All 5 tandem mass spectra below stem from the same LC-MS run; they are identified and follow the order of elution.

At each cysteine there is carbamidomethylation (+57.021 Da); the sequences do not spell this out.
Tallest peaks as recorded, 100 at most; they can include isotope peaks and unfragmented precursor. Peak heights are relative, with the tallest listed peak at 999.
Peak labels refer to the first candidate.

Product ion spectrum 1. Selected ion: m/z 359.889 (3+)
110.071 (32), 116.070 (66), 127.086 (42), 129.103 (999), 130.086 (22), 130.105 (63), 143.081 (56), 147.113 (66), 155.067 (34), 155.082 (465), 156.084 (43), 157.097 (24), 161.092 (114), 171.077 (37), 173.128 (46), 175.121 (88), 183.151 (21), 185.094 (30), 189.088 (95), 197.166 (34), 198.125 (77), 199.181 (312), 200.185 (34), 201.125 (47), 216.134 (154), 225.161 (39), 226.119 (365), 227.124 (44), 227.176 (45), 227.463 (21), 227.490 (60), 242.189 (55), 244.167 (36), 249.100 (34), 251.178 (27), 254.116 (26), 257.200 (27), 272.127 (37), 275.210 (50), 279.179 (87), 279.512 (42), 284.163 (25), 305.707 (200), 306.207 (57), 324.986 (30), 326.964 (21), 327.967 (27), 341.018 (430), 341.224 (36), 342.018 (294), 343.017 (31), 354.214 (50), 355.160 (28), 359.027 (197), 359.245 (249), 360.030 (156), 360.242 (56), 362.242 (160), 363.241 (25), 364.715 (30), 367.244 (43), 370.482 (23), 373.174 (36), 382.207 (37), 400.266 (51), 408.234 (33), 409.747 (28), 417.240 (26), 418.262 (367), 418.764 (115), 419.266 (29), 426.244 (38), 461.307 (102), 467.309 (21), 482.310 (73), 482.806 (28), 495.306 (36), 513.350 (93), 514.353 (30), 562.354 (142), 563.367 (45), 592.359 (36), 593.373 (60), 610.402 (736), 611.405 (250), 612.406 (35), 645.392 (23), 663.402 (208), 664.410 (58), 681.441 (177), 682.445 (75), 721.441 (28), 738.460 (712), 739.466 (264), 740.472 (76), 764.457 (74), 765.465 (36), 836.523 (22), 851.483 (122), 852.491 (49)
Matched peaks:
147.113	y1
275.210	y2
362.242	y3
461.307	y4
562.354	y5
663.402	y6
764.457	y7
851.483	y8
426.244	y8++
227.176	b2
129.103	y1-H2O
130.086	y1-NH3
645.392	y6-H2O
417.240	y8-H2O++
199.181	a2
354.214	parent-NH3+++
130.105	y1-H2O 13C
200.185	a2 13C
664.410	y6 13C
765.465	y7 13C
852.491	y8 13C
Proposed sequence: IISTTTVSKK
Confidence: confident
Intensity explained: 25%; Measured neutral mass: 1076.645 Da; Order not fixed by the main ion series: none
Probably co-isolated: LKPGAPLRPK, 3+, precursor 359.57. Ions: y2 244.167, y3 400.266, y4 513.350, y5 610.402, y6 681.441, y7 738.460

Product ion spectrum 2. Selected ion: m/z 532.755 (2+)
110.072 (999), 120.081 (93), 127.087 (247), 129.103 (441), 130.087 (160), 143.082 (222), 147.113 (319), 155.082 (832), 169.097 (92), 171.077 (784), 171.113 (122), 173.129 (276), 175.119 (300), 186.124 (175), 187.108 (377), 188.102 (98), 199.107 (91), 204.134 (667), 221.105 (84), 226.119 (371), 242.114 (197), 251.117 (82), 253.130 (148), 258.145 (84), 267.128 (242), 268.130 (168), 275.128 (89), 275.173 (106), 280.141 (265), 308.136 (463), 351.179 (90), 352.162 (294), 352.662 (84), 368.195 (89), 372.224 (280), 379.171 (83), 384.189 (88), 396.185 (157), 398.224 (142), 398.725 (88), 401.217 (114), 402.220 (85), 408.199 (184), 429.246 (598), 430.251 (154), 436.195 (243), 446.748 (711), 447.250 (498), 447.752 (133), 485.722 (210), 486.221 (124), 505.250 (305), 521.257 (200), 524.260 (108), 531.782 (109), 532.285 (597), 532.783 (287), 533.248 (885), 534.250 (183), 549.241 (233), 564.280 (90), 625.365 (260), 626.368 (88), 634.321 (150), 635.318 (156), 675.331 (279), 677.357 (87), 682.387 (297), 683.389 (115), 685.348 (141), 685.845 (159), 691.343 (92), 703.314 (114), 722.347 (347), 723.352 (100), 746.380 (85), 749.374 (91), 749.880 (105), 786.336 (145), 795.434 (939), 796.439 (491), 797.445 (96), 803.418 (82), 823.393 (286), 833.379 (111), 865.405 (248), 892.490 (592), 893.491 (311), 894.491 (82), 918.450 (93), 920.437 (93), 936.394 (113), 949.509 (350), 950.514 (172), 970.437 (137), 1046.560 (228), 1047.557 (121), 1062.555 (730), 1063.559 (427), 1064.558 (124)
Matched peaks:
175.119	y1
401.217	y3
564.280	y4
635.318	y5
722.347	y6
823.393	y7
920.437	y8
242.114	b3
384.189	y3-NH3
723.352	y6 13C
Proposed sequence: GSPTSAYPER
Confidence: fairly confident
Intensity explained: 7%; Measured neutral mass: 1063.495 Da; Order not fixed by the main ion series: G1-S2, P8-E9

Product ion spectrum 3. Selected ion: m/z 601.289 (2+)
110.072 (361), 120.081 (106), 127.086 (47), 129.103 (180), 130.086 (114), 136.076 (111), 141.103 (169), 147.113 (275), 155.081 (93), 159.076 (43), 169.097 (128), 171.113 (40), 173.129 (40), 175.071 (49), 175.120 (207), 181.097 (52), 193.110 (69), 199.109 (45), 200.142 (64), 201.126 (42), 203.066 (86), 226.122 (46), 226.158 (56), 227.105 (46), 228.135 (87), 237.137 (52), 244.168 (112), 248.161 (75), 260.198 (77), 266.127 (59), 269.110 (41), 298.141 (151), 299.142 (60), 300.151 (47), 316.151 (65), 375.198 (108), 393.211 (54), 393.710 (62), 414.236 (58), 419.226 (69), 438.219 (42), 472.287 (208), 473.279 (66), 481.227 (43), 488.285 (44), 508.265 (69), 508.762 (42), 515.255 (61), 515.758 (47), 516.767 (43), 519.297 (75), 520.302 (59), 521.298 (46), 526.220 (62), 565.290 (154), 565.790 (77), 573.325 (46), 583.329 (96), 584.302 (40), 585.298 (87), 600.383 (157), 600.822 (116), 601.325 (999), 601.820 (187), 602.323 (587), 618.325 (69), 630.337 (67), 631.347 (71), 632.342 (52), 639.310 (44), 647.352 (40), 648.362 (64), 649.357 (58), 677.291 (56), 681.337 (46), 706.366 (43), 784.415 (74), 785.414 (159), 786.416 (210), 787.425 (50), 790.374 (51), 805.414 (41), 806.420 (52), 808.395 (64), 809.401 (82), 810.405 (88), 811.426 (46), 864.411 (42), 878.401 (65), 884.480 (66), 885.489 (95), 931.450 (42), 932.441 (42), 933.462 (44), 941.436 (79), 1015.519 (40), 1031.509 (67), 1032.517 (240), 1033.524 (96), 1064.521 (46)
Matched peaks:
147.113	y1
248.161	y2
805.414	y6
933.462	y7
1064.521	y8
269.110	b2
526.220	b4
129.103	y1-H2O
130.086	y1-NH3
472.287	y4-H2O
237.137	y4-NH3++
110.072	immonium H
Proposed sequence: HMQEWLETK
Confidence: confident
Intensity explained: 16%; Measured neutral mass: 1200.563 Da; Order not fixed by the main ion series: W5-E7

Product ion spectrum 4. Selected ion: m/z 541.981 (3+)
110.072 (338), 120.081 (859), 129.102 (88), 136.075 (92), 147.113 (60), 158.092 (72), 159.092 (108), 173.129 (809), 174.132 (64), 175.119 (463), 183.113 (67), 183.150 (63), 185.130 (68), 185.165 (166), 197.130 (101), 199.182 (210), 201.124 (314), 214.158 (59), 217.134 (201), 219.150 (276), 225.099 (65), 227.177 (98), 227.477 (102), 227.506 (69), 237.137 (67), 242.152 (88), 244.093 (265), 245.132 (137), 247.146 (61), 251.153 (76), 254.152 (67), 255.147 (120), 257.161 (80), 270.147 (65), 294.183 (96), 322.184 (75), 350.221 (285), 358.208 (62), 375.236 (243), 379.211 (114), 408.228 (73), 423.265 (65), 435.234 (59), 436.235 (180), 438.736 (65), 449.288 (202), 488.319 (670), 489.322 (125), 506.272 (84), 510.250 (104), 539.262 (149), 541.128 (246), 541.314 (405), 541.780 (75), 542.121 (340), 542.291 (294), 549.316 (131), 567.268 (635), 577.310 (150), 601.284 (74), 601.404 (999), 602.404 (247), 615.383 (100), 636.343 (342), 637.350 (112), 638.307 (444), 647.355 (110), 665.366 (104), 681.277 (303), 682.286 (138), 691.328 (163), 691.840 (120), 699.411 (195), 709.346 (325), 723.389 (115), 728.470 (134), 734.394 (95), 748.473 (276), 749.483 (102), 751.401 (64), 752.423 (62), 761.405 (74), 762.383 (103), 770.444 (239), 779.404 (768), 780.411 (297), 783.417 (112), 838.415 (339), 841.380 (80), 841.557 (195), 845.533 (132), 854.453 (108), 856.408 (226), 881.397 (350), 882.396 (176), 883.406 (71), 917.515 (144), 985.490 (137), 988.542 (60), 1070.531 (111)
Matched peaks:
175.119	y1
375.236	y3
488.319	y4
601.404	y5
748.473	y6
845.533	y7
423.265	y7++
350.221	b3
449.288	b4
665.366	b6
779.404	b7
438.736	b8++
158.092	y1-NH3
257.161	y2-NH3
358.208	y3-NH3
647.355	b6-H2O
761.405	b7-H2O
762.383	b7-NH3
185.165	a2
110.072	immonium H
120.081	immonium F
489.322	y4 13C
602.404	y5 13C
749.483	y6 13C
780.411	b7 13C
Proposed sequence: VLHVSENPFLLTVR
Confidence: confident
Intensity explained: 36%; Measured neutral mass: 1622.921 Da; Order not fixed by the main ion series: V1-H3, S5-E6, T12-V13

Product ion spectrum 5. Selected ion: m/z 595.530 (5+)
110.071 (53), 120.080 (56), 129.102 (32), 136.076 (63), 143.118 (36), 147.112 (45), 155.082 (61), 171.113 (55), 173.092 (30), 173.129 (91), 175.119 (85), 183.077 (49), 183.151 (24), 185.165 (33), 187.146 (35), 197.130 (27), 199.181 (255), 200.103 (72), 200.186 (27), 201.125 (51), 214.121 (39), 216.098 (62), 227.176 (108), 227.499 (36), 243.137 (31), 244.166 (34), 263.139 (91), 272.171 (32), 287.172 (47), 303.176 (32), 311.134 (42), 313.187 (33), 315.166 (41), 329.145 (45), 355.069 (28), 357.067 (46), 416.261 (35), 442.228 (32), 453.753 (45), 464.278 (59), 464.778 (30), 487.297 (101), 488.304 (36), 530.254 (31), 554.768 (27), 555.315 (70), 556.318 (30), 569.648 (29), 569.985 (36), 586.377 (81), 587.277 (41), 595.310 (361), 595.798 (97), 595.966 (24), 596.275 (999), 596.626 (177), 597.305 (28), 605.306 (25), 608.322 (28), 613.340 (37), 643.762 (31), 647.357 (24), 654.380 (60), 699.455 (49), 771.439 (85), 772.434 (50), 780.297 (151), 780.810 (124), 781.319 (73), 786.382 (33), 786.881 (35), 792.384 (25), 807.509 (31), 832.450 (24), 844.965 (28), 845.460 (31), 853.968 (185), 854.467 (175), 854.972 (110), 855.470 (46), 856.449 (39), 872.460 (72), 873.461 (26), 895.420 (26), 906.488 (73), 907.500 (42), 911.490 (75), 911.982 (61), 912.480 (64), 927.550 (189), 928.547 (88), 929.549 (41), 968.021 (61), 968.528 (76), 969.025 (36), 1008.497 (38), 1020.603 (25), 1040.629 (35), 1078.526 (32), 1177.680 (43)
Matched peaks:
175.119	y1
303.176	y2
416.261	y3
487.297	y4
586.377	y5
699.455	y6
927.550	y8
464.278	y8++
1040.629	y9
1177.680	y10
853.968	y15++
569.648	y15+++
911.490	y16++
968.021	y17++
227.176	b2
555.315	b5
654.380	b6
844.965	y15-H2O++
199.181	a2
214.121	int(GGV)
216.098	int(TGG)
311.134	int(EAQ-H2O)
313.187	int(ALQ)
315.166	int(TGGV)
329.145	int(EAQ)
442.228	int(LEAQ)
110.071	immonium H
200.186	a2 13C
464.778	y8++ 13C
488.304	y4 13C
556.318	b5 13C
569.985	y15+++ 13C
845.460	y15-H2O++ 13C
854.467	y15++ 13C
854.972	y15++ 13C2
855.470	y15++ 13C3
928.547	y8 13C
929.549	y8 13C2
968.528	y17++ 13C
969.025	y17++ 13C2
Proposed sequence: LLEAQVATGGVIDPTGHHHLPMLVALQR
Confidence: confident
Intensity explained: 39%; Measured neutral mass: 2972.614 Da; Order not fixed by the main ion series: E3-Q5, A7-V11, P14-H18, P21-M22

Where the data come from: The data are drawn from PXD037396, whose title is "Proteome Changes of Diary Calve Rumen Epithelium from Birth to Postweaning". Sampled organism(s): Bos taurus. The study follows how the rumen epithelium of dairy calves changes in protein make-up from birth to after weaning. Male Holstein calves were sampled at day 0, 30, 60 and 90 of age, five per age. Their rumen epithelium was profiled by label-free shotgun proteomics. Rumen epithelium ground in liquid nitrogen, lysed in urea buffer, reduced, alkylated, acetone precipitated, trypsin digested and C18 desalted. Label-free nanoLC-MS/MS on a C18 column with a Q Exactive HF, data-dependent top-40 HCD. Proteins were cut into peptides with trypsin. Data were collected with HCD fragmentation on Q Exactive HF.